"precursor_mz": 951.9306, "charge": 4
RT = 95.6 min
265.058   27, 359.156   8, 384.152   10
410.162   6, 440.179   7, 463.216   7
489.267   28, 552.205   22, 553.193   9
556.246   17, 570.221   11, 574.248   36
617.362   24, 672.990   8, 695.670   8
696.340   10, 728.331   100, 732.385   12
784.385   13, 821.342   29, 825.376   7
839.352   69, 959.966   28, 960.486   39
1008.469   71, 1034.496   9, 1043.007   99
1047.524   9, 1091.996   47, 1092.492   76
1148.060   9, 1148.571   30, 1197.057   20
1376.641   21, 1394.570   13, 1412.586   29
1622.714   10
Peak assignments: 489.267: y5 | 617.362: y6 +K | 732.385: y7 +D | 960.486: y9 +LD | 1047.524: y10 +S | 1376.641: y13 +AEE | 959.966: y19++ | 1091.996: y21++ +PS[Phospho] | 728.331: y21+++ | 1197.057: y23++ +PI | 570.221: b6 | 839.352: b9 +PAT | 1412.586: b15 | 1622.714: b17 +PI | 1043.007: y21-H3PO4++ | 1148.060: y23-H3PO4++ | 552.205: b6-H2O | 553.193: b6-NH3 | 821.342: b9-H2O | 1394.570: b15-H2O | 265.058: internal PS[Phospho] | 359.156: internal DDK | 384.152: internal PN[Deamidated]GN | 574.248: internal PSSSSQ | 1092.492: y21++ isotope
Top candidate: EGPN[Deamidated]GNPATPSSSSQPIPS[Phospho]PSASSIAEESLDDKPSGTK, 80% / EGPNGN[Deamidated]PATPSSSSQPIPS[Phospho]PSASSIAEESLDDKPSGTK, 10%
From protein: ARID domain-containing protein (let-526, J7SA49)

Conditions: Taxon: Caenorhabditis elegans. Conditions of this sample: material: whole animals, neuronal proteins labelled by TurboID; genotype: pan-neuronal pkc-1(A160E) gain of function; pan-neuronal TurboID; time: young adult; extract: streptavidin-enriched proteins, phosphopeptides. Digestion protease: trypsin. Data were collected with HCD fragmentation on Q Exactive HF.